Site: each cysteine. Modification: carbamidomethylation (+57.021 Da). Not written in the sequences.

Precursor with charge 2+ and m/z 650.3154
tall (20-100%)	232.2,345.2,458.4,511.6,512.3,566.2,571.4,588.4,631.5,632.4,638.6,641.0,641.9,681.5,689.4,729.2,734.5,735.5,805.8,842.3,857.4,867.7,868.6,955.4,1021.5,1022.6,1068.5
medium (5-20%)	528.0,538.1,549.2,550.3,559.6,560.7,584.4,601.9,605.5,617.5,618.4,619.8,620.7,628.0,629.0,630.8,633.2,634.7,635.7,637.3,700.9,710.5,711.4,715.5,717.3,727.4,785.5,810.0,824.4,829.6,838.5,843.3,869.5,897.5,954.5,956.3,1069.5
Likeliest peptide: DDDGYYIILGR (very high)
Modifications: none; Error: +1.5 ppm; Share of listed intensity explained: 40%; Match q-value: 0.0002; Protein match: Malonate--CoA ligase (KP509_31G052400, A0A8T2R074); Protein's organism: Ceratopteris richardii; Measured neutral mass: 1298.616 Da
What each peak is: 232.2 is y2 | 345.2 is y3 | 458.4 is y4 | 566.2 is b5 | 571.4 is y5 | 641.0 is parent-H2O^2 | 729.2 is b6 | 734.5 is y6 | 735.5 is y6 iso1 | 824.4 is b7-H2O | 842.3 is b7 | 843.3 is b7 iso1 | 897.5 is y7 | 954.5 is y8 | 955.4 is b8 | 956.3 is b8 iso1 | 1068.5 is b9

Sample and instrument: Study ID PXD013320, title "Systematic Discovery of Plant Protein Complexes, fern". Sample organism: Ceratopteris richardii. Recorded for this sample: run type: fraction series; material: frond extract; extract: native extract, size exclusion chromatography. The digestion used trypsin. Tandem mass spectra were obtained on Orbitrap Fusion. Fragment masses are of low resolution, good to about 0.5 m/z.